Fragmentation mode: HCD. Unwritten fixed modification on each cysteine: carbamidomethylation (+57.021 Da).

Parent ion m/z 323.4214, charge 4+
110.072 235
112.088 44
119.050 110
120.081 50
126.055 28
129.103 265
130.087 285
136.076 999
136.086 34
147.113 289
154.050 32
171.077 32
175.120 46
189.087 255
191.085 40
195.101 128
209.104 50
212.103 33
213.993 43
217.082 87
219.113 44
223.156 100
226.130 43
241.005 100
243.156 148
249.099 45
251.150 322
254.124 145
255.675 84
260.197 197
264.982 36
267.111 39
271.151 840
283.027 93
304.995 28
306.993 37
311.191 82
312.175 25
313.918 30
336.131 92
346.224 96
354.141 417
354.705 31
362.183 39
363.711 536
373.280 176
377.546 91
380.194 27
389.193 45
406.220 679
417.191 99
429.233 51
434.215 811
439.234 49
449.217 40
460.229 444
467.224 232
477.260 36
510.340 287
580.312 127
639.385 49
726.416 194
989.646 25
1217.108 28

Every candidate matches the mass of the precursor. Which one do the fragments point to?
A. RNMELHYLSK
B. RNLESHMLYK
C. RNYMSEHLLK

C. Matching b and y ions: 2 for A, 2 for B and 11 for C.

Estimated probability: 0.99
Explained peaks: imm H (110.07); imm R-NH3 (112.09); y1-H2O+ (129.10); y1-NH3+ (130.09); imm Y (136.08); y1+ (147.11); int. SE-CO (189.09); int. SE (217.08); int. HL-CO (223.16); a2+ (243.16); int. EH-H2O (249.10); int. HL (251.15); b2-NH3+ (254.12); y4++ (255.68); y2+ (260.20); int. EH (267.11); b2+ (271.15); y5-H2O++ (311.19); int. SEH-H2O (336.13); int. SEH (354.14); y6-H2O++ (354.71); int. EHL-H2O (362.18); y6++ (363.71); y3+ (373.28); int. EHL (380.19); a3+ (406.22); b3-NH3+ (417.19); y7++ (429.23); b3+ (434.22); int. SEHL (467.22); y4+ (510.34); y5+ (639.39); y6+ (726.42)